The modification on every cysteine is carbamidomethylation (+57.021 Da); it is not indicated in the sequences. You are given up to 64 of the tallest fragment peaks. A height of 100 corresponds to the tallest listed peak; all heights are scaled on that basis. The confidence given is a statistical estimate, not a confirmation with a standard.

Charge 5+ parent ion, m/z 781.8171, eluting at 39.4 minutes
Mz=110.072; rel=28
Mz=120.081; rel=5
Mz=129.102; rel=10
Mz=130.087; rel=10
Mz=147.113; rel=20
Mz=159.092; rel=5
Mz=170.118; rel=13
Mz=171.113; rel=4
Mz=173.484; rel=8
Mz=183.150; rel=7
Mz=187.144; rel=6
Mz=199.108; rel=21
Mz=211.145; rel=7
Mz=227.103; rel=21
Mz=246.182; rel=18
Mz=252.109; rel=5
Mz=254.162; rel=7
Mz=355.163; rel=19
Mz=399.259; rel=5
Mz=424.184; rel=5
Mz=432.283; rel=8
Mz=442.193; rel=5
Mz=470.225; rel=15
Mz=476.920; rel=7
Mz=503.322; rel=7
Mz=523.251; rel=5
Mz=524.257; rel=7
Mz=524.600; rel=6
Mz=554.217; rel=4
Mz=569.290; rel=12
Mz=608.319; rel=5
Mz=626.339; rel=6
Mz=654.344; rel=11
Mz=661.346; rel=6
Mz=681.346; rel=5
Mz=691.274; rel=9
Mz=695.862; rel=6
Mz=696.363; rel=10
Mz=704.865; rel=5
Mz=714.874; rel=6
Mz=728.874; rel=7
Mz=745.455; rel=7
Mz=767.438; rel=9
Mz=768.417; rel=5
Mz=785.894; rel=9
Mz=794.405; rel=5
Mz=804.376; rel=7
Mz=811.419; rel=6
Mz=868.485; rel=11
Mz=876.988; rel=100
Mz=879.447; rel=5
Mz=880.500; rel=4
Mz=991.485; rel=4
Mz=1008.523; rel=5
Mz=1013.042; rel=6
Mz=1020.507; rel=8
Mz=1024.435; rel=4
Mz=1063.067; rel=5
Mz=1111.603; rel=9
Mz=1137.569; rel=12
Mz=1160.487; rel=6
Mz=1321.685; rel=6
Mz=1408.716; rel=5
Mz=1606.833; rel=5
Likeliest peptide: IPEQSVLLLHACAHNPTGVDPRPEQWK(hib)EIASVVK
Chance of being right: 0.30
Precursor neutral mass: 3904.049 Da
Peak assignments: imm. H = 110.072, y1-H2O+ = 129.102, y1-NH3+ = 130.087, y1+ = 147.113, imm. W = 159.092, int(PT-CO) = 171.113, a2+ = 183.150, int(PT) = 199.108, b2+ = 211.145, int(PE) = 227.103, y2+ = 246.182, int(HN) = 252.109, int(PR) = 254.162, int(PEQ) = 355.163, y4+ = 432.283, int(PEQS) = 442.193, int(PTGVD) = 470.225, y5+ = 503.322, int(PRPEQ) = 608.319, b6+ = 654.344, y7+ = 745.455, b7+ = 767.438, y14-NH3++ = 868.485, y14++ = 876.988, b8+ = 880.500, y18++ = 1063.067, y19++ = 1111.603

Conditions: Taxon: Mus musculus. The study examines how lactate accumulating during the ischemia stage of ischemic stroke affects brain injury through protein lysine lactylation. Label-free proteome and lactylproteome profiling compared mouse ischemic cortex from sham mice, mice after 6 h ischemia, and mice after 1.5 h ischemia plus 24 h reperfusion, with three replicates per group. The proteins had been digested by trypsin. The instrument in this experiment was Q Exactive Plus; ions were fragmented by HCD.